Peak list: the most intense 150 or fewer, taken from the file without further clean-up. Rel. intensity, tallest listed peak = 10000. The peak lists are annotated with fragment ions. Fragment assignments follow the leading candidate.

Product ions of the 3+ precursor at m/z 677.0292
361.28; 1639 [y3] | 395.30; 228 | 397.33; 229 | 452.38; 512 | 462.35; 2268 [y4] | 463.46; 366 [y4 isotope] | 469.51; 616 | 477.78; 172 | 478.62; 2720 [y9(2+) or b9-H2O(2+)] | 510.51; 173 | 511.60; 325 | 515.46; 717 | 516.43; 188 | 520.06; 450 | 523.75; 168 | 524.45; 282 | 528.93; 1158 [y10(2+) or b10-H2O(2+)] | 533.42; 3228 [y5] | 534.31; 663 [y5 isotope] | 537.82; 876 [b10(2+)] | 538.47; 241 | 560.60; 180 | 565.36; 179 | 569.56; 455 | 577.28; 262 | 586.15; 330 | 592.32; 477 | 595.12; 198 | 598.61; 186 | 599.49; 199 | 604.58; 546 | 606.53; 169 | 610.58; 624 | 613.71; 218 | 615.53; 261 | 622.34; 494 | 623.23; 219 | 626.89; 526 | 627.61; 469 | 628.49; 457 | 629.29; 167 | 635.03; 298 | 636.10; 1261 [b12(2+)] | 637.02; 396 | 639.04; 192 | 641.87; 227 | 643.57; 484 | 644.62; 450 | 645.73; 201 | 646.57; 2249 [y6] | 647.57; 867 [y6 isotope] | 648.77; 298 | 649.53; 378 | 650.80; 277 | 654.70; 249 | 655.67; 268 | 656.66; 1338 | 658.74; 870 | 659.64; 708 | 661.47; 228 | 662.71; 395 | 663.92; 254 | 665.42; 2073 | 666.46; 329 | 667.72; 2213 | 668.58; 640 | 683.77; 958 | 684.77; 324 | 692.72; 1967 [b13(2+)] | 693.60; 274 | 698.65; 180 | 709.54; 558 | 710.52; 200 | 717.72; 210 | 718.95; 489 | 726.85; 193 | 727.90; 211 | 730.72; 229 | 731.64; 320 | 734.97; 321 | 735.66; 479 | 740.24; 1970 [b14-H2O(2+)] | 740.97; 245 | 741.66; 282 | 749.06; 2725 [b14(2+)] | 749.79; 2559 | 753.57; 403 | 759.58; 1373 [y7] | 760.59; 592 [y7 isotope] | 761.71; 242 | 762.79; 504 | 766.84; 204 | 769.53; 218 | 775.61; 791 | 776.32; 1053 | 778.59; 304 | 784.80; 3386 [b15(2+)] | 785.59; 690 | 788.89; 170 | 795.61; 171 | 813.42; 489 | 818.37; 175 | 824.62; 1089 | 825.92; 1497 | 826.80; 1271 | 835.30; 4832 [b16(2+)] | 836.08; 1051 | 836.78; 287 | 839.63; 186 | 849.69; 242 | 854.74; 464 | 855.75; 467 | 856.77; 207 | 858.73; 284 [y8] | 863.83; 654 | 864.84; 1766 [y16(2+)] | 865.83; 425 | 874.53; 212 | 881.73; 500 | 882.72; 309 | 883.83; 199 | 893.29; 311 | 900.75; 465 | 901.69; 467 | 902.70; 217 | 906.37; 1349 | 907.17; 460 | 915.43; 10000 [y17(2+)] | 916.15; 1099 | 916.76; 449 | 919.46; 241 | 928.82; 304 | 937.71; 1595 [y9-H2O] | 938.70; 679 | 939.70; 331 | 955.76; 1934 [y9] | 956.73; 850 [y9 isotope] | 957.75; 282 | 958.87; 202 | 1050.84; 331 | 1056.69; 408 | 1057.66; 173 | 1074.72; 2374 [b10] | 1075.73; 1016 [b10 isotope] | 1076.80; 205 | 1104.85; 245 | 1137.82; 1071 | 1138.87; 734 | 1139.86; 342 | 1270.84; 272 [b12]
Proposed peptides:
1) SITGFQTHTTPVLLATGER 0.99
Formula: C89H145N25O29 | Theoretical neutral mass: 2028.0640 Da | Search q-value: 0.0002 | Stretches of unproven order: S1-I2, G4-T10, G17-R19

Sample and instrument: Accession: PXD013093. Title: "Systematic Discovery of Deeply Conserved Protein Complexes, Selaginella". Sample origin: Selaginella moellendorffii. Sample details: run type: fraction series; material: green tissue; extract: native protein extract, size exclusion chromatography; fraction: SEC fraction 05. Digestion: trypsin. Run on Orbitrap Fusion Lumos. The fragment scans are low resolution (about ±0.5 m/z).